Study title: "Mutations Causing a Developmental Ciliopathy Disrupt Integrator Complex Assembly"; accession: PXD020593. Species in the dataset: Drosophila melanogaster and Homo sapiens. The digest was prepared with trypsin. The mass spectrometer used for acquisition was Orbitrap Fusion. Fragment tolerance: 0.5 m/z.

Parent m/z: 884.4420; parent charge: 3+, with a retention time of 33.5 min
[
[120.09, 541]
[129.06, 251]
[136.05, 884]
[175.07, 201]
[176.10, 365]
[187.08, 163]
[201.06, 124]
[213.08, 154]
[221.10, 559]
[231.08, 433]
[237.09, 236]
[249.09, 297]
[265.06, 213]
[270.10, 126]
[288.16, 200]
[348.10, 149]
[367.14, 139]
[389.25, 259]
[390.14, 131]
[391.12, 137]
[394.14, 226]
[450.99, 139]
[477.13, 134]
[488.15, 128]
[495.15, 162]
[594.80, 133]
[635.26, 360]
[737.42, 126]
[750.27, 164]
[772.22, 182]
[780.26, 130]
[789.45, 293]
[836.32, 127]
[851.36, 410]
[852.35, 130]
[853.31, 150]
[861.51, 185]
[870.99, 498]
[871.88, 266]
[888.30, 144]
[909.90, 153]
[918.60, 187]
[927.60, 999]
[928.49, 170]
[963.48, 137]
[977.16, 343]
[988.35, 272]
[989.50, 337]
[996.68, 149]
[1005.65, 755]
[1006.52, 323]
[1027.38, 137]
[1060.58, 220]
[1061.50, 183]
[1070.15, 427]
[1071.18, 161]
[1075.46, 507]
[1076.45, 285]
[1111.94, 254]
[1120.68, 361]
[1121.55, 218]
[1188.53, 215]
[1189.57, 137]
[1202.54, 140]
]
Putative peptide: FTYTEGVLYNQFLSHTDFVTLR (high)
Modifications: none | Elemental formula: C124H179N29O36 | Precursor mass error: -1.0 ppm | Bonds covered: 18 of 21 | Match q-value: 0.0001 | Protein: General transcription factor IIH subunit 4 (mrn, Q9VUR1) | Residues: 437-458 | Organism: Drosophila melanogaster | Neutral mass: 2650.304 Da | Order taken from the database: F1-T2, N10-F12
Interpreted peaks: y1 175.07, y2 288.16, y3 389.25, y4 488.15, y5 635.26, y6 750.27, y7 851.36, y8 988.35, y9 1075.46, y10 1188.53, y13²⁺ 789.45, y14²⁺ 870.99, y15²⁺ 927.60, y16²⁺ 977.16, y17²⁺ 1005.65, y18²⁺ 1070.15, y19²⁺ 1120.68, y20²⁺ 1202.54, b2 249.09, y2-H2O 270.10, b2-H2O 231.08, b3-H2O 394.14, b4-H2O 495.15, a2 221.10, y10²⁺ or b10²⁺ 594.80, F immonium 120.09, Y immonium 136.05, y7 13C 852.35, y9 13C 1076.45, y10 13C 1189.57